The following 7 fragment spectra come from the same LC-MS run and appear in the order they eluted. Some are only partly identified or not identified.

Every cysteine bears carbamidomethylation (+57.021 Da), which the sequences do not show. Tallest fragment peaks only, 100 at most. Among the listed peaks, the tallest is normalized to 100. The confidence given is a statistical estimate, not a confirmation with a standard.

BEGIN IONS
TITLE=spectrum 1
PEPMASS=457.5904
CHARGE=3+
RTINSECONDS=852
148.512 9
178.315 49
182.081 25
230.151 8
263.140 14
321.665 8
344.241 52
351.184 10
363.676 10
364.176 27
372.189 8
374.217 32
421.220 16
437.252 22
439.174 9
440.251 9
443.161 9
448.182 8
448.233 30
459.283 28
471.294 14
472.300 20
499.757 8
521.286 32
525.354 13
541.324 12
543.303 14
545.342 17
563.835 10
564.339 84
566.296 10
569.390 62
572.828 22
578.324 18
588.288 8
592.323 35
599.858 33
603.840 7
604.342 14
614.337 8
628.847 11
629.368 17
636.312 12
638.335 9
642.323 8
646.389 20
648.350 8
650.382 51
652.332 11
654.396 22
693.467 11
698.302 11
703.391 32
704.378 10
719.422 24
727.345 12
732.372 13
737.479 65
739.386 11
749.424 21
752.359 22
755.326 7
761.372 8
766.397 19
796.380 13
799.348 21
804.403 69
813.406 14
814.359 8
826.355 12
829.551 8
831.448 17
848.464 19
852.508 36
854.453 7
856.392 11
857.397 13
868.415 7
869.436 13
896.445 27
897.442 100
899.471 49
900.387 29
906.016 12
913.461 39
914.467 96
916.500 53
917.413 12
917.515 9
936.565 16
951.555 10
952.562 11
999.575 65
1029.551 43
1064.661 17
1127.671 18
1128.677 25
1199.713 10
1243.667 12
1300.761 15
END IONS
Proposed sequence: FQQKPGQAPRTL
P(correct): 75%
Neutral mass: 1369.749 Da
Fragment annotation: z5 at 541.324 | z9 at 951.555 | z11++ at 604.342 | c3 at 421.220 | c6 at 703.391 | c7 at 831.448 | c10++ at 578.324 | c11++ at 628.847 | y11-NH3++ at 603.840 | z4+H at 471.294 | z9+H at 952.562

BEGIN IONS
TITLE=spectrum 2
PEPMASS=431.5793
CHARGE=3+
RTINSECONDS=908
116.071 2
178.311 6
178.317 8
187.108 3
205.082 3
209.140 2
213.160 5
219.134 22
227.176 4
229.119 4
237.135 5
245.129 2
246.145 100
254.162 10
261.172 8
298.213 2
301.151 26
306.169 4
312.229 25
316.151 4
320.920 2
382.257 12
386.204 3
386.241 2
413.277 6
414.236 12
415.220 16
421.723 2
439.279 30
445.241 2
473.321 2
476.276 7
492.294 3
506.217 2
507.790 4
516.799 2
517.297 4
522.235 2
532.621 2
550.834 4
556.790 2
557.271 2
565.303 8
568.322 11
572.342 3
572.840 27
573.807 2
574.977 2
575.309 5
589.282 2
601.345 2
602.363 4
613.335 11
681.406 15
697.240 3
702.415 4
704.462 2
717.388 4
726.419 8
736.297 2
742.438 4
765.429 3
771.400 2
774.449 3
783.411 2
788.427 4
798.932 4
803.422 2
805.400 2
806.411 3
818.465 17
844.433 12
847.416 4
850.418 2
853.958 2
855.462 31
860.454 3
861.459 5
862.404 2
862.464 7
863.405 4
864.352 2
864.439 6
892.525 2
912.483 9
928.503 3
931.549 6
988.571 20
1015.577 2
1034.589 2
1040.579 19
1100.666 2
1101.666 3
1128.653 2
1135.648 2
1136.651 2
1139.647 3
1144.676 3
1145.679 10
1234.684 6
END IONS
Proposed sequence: HVKGEIHLGRF
P(correct): 99%
Bond coverage: 10 of 10 | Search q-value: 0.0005 | Neutral mass: 1291.716 Da
Fragment annotation: y4 at 492.294 | y6 at 742.438 | y8 at 928.503 | z2 at 306.169 | z4 at 476.276 | z5 at 613.335 | z6 at 726.419 | z7 at 855.462 | z8 at 912.483 | z9 at 1040.579 | z10 at 1139.647 | b2 at 237.135 | c2 at 254.162 | c3 at 382.257 | c4 at 439.279 | c5 at 568.322 | c6 at 681.406 | c7 at 818.465 | c8 at 931.549 | c9 at 988.571 | c10 at 1144.676 | c10++ at 572.840 | a2 at 209.140 | internal VKGE at 414.236

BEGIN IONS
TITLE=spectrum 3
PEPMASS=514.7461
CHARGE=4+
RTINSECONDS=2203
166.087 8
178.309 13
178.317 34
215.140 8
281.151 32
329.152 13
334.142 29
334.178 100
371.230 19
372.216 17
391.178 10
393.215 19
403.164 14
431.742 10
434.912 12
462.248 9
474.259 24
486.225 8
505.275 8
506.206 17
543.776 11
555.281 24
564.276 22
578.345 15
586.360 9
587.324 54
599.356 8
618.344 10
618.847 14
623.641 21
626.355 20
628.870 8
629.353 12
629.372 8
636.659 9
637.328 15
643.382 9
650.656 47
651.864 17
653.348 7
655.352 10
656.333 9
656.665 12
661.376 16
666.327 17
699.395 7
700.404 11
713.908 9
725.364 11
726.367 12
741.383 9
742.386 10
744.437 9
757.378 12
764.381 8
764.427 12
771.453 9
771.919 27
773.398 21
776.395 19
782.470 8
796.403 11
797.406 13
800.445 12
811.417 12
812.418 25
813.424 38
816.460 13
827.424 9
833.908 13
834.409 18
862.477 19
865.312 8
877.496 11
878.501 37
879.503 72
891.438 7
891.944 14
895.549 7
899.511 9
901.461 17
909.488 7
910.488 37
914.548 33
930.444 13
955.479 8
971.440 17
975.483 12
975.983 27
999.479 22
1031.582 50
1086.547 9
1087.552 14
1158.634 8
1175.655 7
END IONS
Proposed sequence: CVNDRPPDRRCIPQSW
P(correct): 90%
Bond coverage: 6 of 15 | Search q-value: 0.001 | Neutral mass: 2054.955 Da
Fragment annotation: z7 at 930.444 | z8 at 1086.547 | z8++ at 543.776 | z12++ at 776.395 | z13++ at 833.908 | c3 at 391.178 | c4 at 506.206 | c8 at 971.440 | c8++ at 486.225 | c9++ at 564.276 | c14++ at 891.438 | c15+++ at 623.641 | y3-NH3 at 403.164 | z8+H at 1087.552 | z13++ 13C at 834.409 | c14++ 13C at 891.944

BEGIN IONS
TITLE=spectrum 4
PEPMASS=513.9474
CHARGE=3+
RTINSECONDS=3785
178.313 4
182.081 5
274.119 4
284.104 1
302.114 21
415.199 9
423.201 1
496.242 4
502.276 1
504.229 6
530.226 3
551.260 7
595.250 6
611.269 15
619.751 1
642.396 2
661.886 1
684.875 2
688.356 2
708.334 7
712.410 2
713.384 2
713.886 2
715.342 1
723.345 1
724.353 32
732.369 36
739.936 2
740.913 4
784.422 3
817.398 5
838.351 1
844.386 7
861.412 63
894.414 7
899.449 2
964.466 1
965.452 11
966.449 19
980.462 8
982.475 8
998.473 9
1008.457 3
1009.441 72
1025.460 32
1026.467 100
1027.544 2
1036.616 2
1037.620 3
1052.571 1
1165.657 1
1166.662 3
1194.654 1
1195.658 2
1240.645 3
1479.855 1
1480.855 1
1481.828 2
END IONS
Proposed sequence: SLEKPPDDELVKGL
P(correct): 90%
Bond coverage: 6 of 13 | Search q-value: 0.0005 | Neutral mass: 1538.820 Da
Fragment annotation: z6 at 642.396 | z11 at 1194.654 | c7 at 784.422 | c8 at 899.449 | c11 at 1240.645 | c12++ at 684.875 | c13++ at 713.384 | z11+H at 1195.658 | c13++ 13C at 713.886

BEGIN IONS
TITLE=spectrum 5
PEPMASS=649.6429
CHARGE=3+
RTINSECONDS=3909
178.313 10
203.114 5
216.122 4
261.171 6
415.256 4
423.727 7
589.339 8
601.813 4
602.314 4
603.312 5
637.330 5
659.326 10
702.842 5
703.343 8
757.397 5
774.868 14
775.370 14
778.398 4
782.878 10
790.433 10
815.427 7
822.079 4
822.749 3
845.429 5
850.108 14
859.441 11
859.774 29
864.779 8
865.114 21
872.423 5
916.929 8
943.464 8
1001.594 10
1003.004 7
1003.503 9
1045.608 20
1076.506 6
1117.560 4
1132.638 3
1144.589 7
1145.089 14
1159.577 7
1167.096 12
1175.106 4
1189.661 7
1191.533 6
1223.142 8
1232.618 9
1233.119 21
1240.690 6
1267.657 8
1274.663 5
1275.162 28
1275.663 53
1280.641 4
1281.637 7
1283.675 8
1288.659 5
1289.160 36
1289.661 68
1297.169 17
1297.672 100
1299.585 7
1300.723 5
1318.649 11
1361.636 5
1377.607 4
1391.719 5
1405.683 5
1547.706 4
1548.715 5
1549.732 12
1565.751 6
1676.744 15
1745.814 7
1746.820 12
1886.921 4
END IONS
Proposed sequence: QGTPVAQM[+15.9949]TEDAVDAERL
P(correct): 90%
Bond coverage: 8 of 17 | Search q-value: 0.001 | Neutral mass: 1945.907 Da
Fragment annotation: y5 at 603.312 | z7 at 757.397 | z8 at 872.423 | z12 at 1377.607 | z16 at 1745.814 | c2 at 203.114 | c10 at 1076.506 | c11 at 1191.533 | c13 at 1361.636 | c15 at 1547.706 | c16 at 1676.744 | c17++ at 916.929 | z14+H at 1548.715 | z16+H at 1746.820

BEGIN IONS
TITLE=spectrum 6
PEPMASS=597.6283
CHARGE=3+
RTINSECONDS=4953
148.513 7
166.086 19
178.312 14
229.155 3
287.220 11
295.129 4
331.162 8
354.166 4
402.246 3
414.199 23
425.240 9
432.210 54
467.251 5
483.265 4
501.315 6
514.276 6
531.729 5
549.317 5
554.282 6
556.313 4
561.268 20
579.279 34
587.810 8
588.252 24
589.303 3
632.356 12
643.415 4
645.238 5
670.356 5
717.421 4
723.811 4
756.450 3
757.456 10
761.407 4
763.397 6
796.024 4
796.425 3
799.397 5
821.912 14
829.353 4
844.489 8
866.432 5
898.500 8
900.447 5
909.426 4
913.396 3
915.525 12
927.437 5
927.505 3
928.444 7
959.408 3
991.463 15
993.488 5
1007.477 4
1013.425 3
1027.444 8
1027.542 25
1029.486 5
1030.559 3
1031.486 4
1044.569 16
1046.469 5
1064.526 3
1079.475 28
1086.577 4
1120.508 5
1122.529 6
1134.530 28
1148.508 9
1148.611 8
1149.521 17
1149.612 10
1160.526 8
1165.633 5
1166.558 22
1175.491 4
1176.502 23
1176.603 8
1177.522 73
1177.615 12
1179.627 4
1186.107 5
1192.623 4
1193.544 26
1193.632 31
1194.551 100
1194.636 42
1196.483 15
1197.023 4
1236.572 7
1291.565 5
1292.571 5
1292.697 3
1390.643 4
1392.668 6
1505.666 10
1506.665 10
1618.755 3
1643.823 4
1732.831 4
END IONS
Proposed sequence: RLDVMMETENRLHF
P(correct): 90%
Bond coverage: 12 of 13 | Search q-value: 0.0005 | Neutral mass: 1789.863 Da
Fragment annotation: y1 at 166.086 | z4 at 556.313 | z5 at 670.356 | z6 at 799.397 | z7 at 900.447 | z8 at 1029.486 | z9 at 1160.526 | z10 at 1291.565 | z11 at 1390.643 | z12 at 1505.666 | z13 at 1618.755 | c2 at 287.220 | c3 at 402.246 | c4 at 501.315 | c5 at 632.356 | c6 at 763.397 | c8 at 993.488 | c9 at 1122.529 | c10 at 1236.572 | c11 at 1392.668 | c13++ at 821.912 | z10+H at 1292.571 | z12+H at 1506.665

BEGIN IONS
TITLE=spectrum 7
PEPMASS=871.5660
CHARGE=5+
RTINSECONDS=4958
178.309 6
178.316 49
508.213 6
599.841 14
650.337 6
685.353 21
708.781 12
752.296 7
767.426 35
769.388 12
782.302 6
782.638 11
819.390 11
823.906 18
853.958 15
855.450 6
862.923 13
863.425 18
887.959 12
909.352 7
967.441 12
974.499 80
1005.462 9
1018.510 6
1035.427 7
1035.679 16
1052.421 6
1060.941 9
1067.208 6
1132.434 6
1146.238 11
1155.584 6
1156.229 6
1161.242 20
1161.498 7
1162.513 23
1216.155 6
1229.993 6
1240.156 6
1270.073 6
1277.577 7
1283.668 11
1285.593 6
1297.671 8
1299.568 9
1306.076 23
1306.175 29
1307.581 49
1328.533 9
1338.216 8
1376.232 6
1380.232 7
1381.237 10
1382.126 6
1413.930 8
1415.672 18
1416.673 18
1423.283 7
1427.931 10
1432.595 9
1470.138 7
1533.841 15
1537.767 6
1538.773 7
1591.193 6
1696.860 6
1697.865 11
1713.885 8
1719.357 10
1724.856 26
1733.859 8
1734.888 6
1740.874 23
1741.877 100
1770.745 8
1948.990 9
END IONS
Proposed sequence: RGDGWHCECSPGSCGPGLDCVPEGDALVCADPCQAHRTL
P(correct): 90%
Bond coverage: 9 of 38 | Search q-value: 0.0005 | Neutral mass: 4352.794 Da
Fragment annotation: y18++ at 1005.462 | y23++ at 1277.577 | z27++ at 1470.138 | b21+++ at 782.302 | c8++ at 508.213 | c12++ at 708.781 | c13++ at 752.296 | c16++ at 909.352 | c22++ at 1229.993 | c33+++ at 1216.155 | c37+++ at 1380.232 | c38+++ at 1413.930 | b21+++ 13C at 782.638

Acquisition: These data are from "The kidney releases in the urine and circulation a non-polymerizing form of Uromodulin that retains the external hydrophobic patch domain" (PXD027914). The analysed material came from Homo sapiens. Sample details: method: Orbitrap Fusion Lumos, chymotrypsin digest, EThcD. Enzyme: chymotrypsin. Fragmentation used: EThcD.